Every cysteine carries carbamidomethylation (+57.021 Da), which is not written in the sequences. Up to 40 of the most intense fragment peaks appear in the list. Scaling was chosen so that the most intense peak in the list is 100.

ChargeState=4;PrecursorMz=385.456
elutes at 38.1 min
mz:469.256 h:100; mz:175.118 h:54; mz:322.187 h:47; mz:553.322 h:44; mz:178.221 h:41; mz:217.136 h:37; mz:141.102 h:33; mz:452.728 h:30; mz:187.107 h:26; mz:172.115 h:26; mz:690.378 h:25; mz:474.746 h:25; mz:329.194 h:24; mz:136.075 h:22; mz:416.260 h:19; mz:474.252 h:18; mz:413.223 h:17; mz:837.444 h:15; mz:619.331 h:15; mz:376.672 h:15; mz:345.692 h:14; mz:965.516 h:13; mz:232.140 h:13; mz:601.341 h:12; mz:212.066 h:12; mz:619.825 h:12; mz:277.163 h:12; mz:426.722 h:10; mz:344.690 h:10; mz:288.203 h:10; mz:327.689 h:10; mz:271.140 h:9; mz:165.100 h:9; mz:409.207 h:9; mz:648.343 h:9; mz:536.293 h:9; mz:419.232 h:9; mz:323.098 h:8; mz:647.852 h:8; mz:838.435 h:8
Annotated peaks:
- y_1, 175.118
- a_2, 217.136
- y_4^2, 277.163
- y_2, 288.203
- y_5^2, 345.692
- y_3, 416.260
- y_6^2, 419.232
- y_7-17^2, 474.746
- y_4-17, 536.293
- y_4, 553.322
- y_9^2, 647.852
- y_5, 690.378
- y_6, 837.444
- y_7, 965.516
Putative peptide: MISK[+114.0429]QFHHQLR, 99%
Modified residues: a diglycine remnant of ubiquitin on K4; Molecular formula: C67H107N23O17S; Calculated monoisotopic mass: 1537.7936 Da; Explained intensity: 35%; Cleavages seen: 8 of 10; Order not shown by the fragments: M1-I2, S3-K4

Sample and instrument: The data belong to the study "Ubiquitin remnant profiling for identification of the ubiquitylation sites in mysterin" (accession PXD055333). Sample organism: Homo sapiens. The sample: strain: HEK293T; material: cells; genotype: mysterin RING finger mutant (H4014N) overexpression; extract: K-ε-GG ubiquitin remnant peptide enrichment. Proteolysis was carried out with trypsin. These are HCD spectra acquired on Orbitrap Fusion Lumos.